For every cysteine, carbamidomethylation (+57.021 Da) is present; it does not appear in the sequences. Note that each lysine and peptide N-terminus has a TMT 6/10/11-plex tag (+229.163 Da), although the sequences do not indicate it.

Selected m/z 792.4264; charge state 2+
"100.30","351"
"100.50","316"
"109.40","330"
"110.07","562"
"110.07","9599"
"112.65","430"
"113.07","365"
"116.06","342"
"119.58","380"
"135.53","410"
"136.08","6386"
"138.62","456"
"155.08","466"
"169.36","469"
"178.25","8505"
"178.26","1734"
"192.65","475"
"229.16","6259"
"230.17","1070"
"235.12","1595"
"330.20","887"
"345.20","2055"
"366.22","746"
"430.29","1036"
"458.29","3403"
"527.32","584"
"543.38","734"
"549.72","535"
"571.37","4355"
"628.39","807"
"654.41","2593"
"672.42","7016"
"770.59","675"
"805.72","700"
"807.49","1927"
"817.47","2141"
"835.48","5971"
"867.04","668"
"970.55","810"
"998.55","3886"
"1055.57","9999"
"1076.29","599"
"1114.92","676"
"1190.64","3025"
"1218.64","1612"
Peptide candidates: {"DLLTYYGYHPL": "confident, 99%"}
Formula: C74[13C]4H111N14[15N]O20
Mass error: +9.3 ppm
Intensity explained: 78%
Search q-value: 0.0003
Source protein: Ferredoxin (Dhaf_2795, B8FXA0)
Species: Desulfitobacterium hafniense
Neutral mass: 1582.838 Da
Order not shown by the fragments: P10-L11
Marked peaks:
"100.30","351" = ?
"100.50","316" = ?
"109.40","330" = ?
"110.07","562" = ?
"110.07","9599" = Imm-H
"112.65","430" = ?
"113.07","365" = ?
"116.06","342" = ?
"119.58","380" = ?
"135.53","410" = ?
"136.08","6386" = Imm-Y
"138.62","456" = ?
"155.08","466" = ?
"169.36","469" = ?
"178.25","8505" = ?
"178.26","1734" = ?
"192.65","475" = ?
"229.16","6259" = y2
"230.17","1070" = whole tag
"235.12","1595" = HP internal
"330.20","887" = ?
"345.20","2055" = b1
"366.22","746" = y3
"430.29","1036" = a2
"458.29","3403" = b2
"527.32","584" = ?
"543.38","734" = a3
"549.72","535" = ?
"571.37","4355" = b3
"628.39","807" = ?
"654.41","2593" = b4-H2O
"672.42","7016" = b4
"770.59","675" = ?
"805.72","700" = ?
"807.49","1927" = a5
"817.47","2141" = b5-H2O
"835.48","5971" = b5
"867.04","668" = ?
"970.55","810" = a6
"998.55","3886" = b6
"1055.57","9999" = b7
"1076.29","599" = ?
"1114.92","676" = ?
"1190.64","3025" = a8
"1218.64","1612" = b8

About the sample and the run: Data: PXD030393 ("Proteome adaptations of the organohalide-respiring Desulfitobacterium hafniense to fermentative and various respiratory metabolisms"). Taxonomy: Desulfitobacterium hafniense DCB-2. The sample: strain: DCB-2; material: cells; extract: OFF-Gel peptide fraction; fraction: 05. The protease here was trypsin. Run on Orbitrap Fusion Lumos, fragmented with HCD.